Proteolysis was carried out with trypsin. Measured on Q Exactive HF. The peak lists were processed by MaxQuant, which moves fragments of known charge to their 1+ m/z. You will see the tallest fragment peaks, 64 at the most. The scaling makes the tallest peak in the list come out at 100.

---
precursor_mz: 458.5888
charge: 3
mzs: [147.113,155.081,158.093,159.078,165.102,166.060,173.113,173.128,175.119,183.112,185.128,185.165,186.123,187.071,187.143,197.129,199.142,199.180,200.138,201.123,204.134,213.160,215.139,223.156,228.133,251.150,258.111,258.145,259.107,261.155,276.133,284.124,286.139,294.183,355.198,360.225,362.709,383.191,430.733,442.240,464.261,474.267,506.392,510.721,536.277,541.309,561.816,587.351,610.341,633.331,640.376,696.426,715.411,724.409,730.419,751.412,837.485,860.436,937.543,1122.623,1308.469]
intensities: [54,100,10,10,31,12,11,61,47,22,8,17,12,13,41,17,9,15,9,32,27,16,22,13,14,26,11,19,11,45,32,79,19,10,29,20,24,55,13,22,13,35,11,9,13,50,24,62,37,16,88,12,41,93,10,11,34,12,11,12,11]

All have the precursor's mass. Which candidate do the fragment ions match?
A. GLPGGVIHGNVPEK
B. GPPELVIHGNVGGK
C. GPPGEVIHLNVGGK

It is C, GPPGEVIHLNVGGK. Matched ions (b and y): 1 for A, 9 for B and 14 for C.

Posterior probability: 99%
Fragment ions: 147.113 -> y1, 155.081 -> b2, 186.123 -> y2-H2O, 204.134 -> y2, 261.155 -> y3, 284.124 -> internal PGE, 286.139 -> internal GEV, 294.183 -> y6(2+), 360.225 -> y4, 362.709 -> y7(2+), 383.191 -> internal PGEV, 464.261 -> internal HLNV, 474.267 -> y5, 561.816 -> y11(2+), 587.351 -> y6, 610.341 -> y12(2+), 633.331 -> internal PGEVIH, 724.409 -> y7, 837.485 -> y8, 1122.623 -> y11